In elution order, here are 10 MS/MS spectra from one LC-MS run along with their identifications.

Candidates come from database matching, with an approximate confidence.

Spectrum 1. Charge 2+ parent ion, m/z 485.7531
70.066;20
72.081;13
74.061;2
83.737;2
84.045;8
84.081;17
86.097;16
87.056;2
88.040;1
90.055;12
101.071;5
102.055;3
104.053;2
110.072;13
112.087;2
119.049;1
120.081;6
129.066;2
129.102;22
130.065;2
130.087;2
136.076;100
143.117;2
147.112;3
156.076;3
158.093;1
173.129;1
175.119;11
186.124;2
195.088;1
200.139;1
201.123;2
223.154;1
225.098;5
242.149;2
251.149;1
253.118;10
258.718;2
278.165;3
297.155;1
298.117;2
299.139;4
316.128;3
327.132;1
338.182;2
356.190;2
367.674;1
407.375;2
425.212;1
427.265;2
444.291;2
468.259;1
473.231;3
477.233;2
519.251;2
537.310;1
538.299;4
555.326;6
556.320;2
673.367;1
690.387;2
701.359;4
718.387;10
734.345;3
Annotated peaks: y1 +A 90.055 | y2 +Y 253.118 | b2 +KA 200.139 | b4 +NL 427.265 | b5 +Q 555.326 | b5++ 278.165 | b6 +Y 718.387 | b3-NH3 297.155 | b5-H2O 537.310 | b5-NH3 538.299 | b6-NH3 701.359 | prec-NH3++ 477.233 | internal LQ 242.149 | internal YY-CO 299.139 | internal YY 327.132 | internal NLQ 356.190 | Q-NH3 immonium 84.045 | K-NH3 immonium 84.081 | L/I immonium 86.097 | N immonium 87.056 | Q immonium 101.071 | Y immonium 136.076
Peptide candidates:
* KANLQYYA [high]
Modified residues: none; Mass error: -0.3 ppm

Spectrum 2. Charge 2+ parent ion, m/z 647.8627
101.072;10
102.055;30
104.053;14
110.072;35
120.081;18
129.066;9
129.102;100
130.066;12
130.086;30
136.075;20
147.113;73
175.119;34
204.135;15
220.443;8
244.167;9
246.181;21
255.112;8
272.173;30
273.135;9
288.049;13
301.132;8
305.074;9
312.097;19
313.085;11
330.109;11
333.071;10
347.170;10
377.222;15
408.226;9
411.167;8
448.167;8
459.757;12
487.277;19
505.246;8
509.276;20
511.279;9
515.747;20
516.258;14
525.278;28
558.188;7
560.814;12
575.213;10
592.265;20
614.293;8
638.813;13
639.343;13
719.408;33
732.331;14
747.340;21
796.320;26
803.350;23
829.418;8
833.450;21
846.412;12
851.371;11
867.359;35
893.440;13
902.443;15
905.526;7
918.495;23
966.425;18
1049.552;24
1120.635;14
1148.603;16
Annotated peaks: y1 +K 147.113 | y2 +V 246.181 | y3 +M 377.222 | b7 918.495 | b7++ 459.757 | b8 +M 1049.552 | b8++ 525.278 | b9 +V 1148.603 | y1-H2O 129.102 | y1-NH3 130.086 | y9-H2O++ 560.814 | prec-NH3++ 639.343 | E immonium 102.055 | M immonium 104.053 | Y immonium 136.075
Peptide candidates:
* RYKELVEMVK [fairly high]
Modified residues: none; Mass error: -0.5 ppm

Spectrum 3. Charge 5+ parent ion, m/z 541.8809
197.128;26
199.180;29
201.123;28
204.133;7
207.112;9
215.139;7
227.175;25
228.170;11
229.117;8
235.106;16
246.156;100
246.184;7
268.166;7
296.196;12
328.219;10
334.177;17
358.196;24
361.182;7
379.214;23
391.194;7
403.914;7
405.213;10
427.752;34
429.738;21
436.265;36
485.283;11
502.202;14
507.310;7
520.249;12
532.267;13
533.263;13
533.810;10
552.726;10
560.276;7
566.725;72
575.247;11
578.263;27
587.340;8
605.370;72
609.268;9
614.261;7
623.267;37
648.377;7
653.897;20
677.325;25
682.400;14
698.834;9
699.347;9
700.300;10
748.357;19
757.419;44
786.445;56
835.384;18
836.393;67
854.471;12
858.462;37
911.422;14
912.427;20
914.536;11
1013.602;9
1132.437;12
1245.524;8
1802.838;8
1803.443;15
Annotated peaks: y7 786.445 | y8 +K 914.536 | y9 +V 1013.602 | y9++ 507.310 | y11++ +PV 605.370 | y11+++ 403.914 | y12++ +P 653.897 | y12+++ 436.265 | y13++ +G 682.400 | b4 575.247 | b8++ 502.202 | b9 +E 1132.437 | b9++ 566.725 | b10 +L 1245.524 | b10++ 623.267 | b12++ +PG 700.300 | b10-H2O++ 614.261 | internal LPG 268.166 | internal PVV 296.196
Peptide candidates:
* HWNHPDSEELPGPPVVKPQSVTVR [fairly high]
Modified residues: none; Mass error: -1.5 ppm

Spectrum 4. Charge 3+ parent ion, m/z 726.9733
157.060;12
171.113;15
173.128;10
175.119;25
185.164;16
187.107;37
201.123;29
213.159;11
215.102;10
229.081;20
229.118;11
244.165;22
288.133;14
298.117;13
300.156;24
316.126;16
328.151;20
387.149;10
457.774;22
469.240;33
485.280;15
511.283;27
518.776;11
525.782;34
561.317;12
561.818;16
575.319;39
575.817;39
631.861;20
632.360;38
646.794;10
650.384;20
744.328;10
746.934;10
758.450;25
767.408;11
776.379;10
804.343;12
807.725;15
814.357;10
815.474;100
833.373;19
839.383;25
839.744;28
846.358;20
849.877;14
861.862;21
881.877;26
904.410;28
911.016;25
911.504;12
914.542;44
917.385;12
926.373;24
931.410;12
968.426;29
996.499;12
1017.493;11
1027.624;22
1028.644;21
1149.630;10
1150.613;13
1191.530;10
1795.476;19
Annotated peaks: y9 833.373 | y10 +A 904.410 | y11 +L 1017.493 | y13 +CA 1191.530 | y14++ +T 646.794 | y17++ +GEE 804.343 | y18++ +D 861.862 | y19++ +E 926.373 | b2 +(+42.01)-AD 229.081 | b3 +V 328.151 | y19-H2O++ 917.385 | a3 300.156
Peptide candidates:
* (+42.01)-ADVEDGEETCALASHSGSSGSK [fairly high]
Modified residues: acetylation on the N-terminus; Mass error: -1.7 ppm
Probably co-isolated: LDKSQIHDIVLVGGSTRIPK, 3+, precursor 726.09. Ions: b2 229.118 | y2 244.165 | y7 758.450 | y8 815.474 | y9 914.542 | y10 1027.624

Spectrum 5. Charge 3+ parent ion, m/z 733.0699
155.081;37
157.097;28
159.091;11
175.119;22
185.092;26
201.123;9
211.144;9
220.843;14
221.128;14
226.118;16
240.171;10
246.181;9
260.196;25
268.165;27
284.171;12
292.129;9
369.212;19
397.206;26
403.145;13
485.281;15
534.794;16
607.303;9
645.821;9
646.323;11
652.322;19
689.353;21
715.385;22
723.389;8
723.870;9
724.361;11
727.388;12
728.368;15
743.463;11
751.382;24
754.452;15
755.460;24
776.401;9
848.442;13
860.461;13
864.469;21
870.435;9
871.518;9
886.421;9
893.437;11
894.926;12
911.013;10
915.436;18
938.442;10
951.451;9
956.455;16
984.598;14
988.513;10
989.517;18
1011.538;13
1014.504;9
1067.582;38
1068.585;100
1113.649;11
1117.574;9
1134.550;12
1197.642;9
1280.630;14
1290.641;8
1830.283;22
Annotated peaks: y2 +LK 260.196 | y6 743.463 | y7 +Q 871.518 | y8 +L 984.598 | y9 +E 1113.649 | y15++ 911.013 | b8 956.455 | b10++ +KE 607.303 | b14++ 848.442 | b8-H2O 938.442 | a2 221.128 | prec-NH3+++ 727.388
Peptide candidates:
* FTQHQNTVKELQIQLELK [fairly high]
Modified residues: none; Mass error: -1.1 ppm

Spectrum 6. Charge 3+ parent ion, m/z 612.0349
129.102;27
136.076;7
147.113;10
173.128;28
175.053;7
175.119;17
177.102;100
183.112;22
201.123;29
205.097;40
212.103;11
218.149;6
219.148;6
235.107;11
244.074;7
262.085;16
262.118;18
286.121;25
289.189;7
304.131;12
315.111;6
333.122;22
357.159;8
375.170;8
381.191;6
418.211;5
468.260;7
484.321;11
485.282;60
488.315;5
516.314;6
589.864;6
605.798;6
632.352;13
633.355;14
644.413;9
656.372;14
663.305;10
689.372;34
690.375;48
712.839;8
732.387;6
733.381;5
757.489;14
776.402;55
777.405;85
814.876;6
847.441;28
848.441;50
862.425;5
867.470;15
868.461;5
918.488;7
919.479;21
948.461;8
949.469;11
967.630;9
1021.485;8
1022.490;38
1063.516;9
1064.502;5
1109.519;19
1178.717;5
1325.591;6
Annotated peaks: y1 +R 175.119 | y4 +DIL 516.314 | y5 +K 644.413 | y6 +L 757.489 | y8 +PL 967.630 | y8++ 484.321 | y10 +PN 1178.717 | y10++ 589.864 | b6 656.372 | b8 +PN 867.470
Peptide candidates:
* KGQTQIPNPLLKDILR [fairly high]
Modified residues: none; Mass error: -0.4 ppm
Probably co-isolated: GFGFVDFNSEEDAKAAK, 3+, precursor 611.29. Ions: y1 147.113 | b2 205.097 | y2 218.149 | b3 262.118 | y3 289.189 | y5 488.315 | y7 732.387 | y9 948.461

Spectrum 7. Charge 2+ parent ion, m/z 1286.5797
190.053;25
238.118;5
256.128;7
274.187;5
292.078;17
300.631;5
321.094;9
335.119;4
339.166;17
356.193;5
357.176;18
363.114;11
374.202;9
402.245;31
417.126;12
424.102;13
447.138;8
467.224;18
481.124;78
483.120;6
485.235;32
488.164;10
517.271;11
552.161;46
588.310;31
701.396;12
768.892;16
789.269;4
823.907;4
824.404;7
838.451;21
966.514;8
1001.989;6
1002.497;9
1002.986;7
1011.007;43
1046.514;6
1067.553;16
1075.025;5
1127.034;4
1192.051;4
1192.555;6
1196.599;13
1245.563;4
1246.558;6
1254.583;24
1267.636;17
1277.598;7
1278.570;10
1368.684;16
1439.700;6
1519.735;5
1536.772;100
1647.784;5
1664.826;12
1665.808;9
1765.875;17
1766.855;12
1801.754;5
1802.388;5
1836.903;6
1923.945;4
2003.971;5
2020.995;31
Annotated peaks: y2 +VR 274.187 | y3 +Q 402.245 | y4 +D 517.271 | y5 +A 588.310 | y6 +I 701.396 | y7 +H 838.451 | y8 +Q 966.514 | y9 +T 1067.553 | y10 +E 1196.599 | y11 +A 1267.636 | y12 +T 1368.684 | y14 +PA 1536.772 | y14++ 768.892 | y15 +Q 1664.826 | y16 +T 1765.875 | y17 +A 1836.903 | y18 +S 1923.945 | y19 +P 2020.995 | y19++ 1011.007 | y20++ +A 1046.514 | y21++ +G 1075.025 | y23++ +MC 1192.051 | b1 +(+42.01)-M(+15.99) 190.053 | b2 +M 321.094 | b3 +C 424.102 | b4 +G 481.124 | b5 +A 552.161 | y14-NH3 1519.735 | y15-NH3 1647.784 | y15-H2O++ 823.907 | y15-NH3++ 824.404 | y19-NH3 2003.971 | y19-H2O++ 1001.989 | y19-NH3++ 1002.497 | b4-CH4SO 417.126 | b5-CH4SO 488.164 | b8-H2O 789.269 | prec-CH4SO++ 1254.583 | internal APS-H2O 238.118 | internal APS 256.128 | internal MCG 292.078 | internal PSAT 357.176 | internal MCGA 363.114 | internal PSATQ 485.235 | y23++ M+1 1192.555
Peptide candidates:
* (+42.01)-M(+15.99)MCGAPSATQPATAETQHIADQVR [fairly high]
Modified residues: acetylation on the N-terminus and oxidation on M1; Mass error: -2.6 ppm

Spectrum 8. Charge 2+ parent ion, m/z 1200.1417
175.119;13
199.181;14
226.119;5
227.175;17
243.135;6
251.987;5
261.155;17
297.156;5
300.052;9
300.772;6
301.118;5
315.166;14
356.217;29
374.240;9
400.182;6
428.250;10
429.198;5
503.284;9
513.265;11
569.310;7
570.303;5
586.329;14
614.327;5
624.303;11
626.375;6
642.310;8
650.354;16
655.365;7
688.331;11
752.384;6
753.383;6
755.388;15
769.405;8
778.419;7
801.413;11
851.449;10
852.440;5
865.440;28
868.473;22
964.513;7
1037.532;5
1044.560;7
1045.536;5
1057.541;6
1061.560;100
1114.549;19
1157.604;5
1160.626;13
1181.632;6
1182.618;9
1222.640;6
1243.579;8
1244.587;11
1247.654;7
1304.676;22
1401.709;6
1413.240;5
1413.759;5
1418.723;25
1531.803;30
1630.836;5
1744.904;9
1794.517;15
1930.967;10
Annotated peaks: y2 +NK 261.155 | y3 +I 374.240 | y4 +E 503.284 | y5 +F 650.354 | y6 +Q 778.419 | y7 +S 865.440 | y8 +V 964.513 | y9 +P 1061.560 | y10 +V 1160.626 | y11 +S 1247.654 | y12 +G 1304.676 | y13 +N 1418.723 | y14 +L 1531.803 | y16 +NV 1744.904 | y18 +GE 1930.967 | b2 +LI 227.175 | b3 +E 356.217 | b6 +IGE 655.365 | b7 +N 769.405 | b8 +V 868.473 | y13-NH3 1401.709 | b7-NH3 752.384 | b8-NH3 851.449 | b12-NH3 1222.640 | a2 199.181 | internal IE 243.135 | internal GENV 400.182 | internal EIGE 429.198 | internal PVSQFE 688.331
Peptide candidates:
* LIEIGENVLNGSVPVSQFEINK [high]
Modified residues: none; Mass error: -2.3 ppm
Probably co-isolated: NSLLIAPM(+15.99)PTASTAQILGNNESIEPYTSNIYTR, 3+, precursor 1199.27. Ions: y1 175.119 | b3 315.166 | b4 428.250 | y6 753.383 | y9 1114.549

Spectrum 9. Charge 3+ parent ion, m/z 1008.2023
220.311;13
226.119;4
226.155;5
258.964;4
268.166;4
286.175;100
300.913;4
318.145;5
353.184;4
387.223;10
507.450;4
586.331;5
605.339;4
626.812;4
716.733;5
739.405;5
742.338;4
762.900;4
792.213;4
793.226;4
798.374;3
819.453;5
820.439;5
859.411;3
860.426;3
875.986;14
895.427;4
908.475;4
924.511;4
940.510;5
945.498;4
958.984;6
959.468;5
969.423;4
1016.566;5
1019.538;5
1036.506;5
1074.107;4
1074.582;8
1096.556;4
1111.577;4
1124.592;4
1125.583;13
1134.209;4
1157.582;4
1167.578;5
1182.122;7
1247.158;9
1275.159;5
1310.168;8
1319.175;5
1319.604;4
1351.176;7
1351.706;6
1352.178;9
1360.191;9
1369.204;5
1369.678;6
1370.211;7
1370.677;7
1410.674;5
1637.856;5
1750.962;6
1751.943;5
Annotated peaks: y3 +PGL 286.175 | y4 +T 387.223 | b9 1019.538 | b14++ 762.900 | b15 +L 1637.856 | b15++ 819.453 | b16 +L 1750.962 | b16++ 875.986 | b17++ +P 924.511 | b19++ +AL 1016.566 | b20++ +D 1074.107 | b21++ +C 1125.583 | b22++ +L 1182.122 | b24++ +EG 1275.159 | b26++ +ST 1369.204 | b25-NH3++ 1310.168 | b26-H2O++ 1360.191
Peptide candidates:
* DSVPKEHILPSLAHLLPALDCLEGSTPGL [fairly high]
Modified residues: none; Mass error: +0.2 ppm

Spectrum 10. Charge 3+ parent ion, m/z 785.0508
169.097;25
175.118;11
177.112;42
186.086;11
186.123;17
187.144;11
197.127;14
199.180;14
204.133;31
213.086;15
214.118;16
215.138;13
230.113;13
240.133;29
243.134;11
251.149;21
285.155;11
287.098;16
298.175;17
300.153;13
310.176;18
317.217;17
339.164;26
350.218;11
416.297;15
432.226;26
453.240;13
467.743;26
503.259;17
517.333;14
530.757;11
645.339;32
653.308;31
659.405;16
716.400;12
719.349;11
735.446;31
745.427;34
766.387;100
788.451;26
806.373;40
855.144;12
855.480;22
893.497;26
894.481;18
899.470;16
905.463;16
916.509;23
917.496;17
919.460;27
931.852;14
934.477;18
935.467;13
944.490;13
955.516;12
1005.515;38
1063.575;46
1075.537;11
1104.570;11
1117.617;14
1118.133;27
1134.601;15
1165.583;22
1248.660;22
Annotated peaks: y1 +R 175.118 | y6 719.349 | y7 +S 806.373 | y8 +L 919.460 | y10 +GV 1075.537
Peptide candidates:
* NPYLQDFLSAEGVLSSDGVWR [fairly high]
Modified residues: none; Mass error: -3.4 ppm
Probably co-isolated: HLVMGDIPAAVNAFQEAASLLGK, 3+, precursor 784.75. Ions: y2 204.133 | b2 251.149 | y3 317.217 | b3 350.218 | y5 517.333 | b6 653.308 | y7 659.405 | b7 766.387 | y8 788.451 | y9 916.509 | b9 934.477 | b10 1005.515 | y10 1063.575 | y11 1134.601

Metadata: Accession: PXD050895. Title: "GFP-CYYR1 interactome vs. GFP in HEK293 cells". Source species: Homo sapiens. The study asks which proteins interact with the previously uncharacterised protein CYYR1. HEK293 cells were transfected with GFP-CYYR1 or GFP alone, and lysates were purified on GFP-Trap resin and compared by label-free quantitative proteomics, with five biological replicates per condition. Conditions of this sample: strain: HEK293; material: cell lysate; extract: GFP-Trap affinity pull-down. Digestion was done with trypsin. Instrument: Q Exactive HF-X, HCD.